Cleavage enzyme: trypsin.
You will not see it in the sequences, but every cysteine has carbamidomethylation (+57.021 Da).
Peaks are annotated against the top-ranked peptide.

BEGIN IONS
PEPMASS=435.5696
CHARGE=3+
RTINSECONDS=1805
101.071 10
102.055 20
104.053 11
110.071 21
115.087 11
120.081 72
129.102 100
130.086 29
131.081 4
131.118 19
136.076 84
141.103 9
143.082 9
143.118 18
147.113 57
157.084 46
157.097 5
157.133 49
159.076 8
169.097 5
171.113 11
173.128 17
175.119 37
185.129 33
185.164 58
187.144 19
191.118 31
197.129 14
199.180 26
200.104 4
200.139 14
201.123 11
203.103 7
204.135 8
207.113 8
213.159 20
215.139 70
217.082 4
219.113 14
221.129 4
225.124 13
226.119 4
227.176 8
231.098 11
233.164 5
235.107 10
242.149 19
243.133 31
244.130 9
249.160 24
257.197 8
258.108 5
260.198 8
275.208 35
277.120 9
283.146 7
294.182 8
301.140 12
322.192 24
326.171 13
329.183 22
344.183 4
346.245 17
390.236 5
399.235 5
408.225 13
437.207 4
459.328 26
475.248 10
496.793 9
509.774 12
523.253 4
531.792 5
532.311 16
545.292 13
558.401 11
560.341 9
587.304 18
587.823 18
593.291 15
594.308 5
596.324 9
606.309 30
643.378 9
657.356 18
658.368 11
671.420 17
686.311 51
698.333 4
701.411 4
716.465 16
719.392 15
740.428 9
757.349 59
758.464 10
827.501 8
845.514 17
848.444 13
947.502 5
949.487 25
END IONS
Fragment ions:
* 147.113 = y1
* 275.208 = y2
* 390.236 = y3
* 606.309 = y5
* 719.392 = y6
* 848.444 = y7
* 949.487 = y8
* 475.248 = y8(2+)
* 531.792 = y9(2+)
* 243.133 = b2
* 129.102 = y1-18
* 130.086 = y1-17
* 257.197 = y2-18
* 587.304 = y10-18(2+)
* 225.124 = b2-18
* 215.139 = a2
* 102.055 = Imm-E
First choice: IEITEISEDKK
Probability: 50%
Alternative assignments: IEITELSEDKK (50%)
Observed mass: 1303.687 Da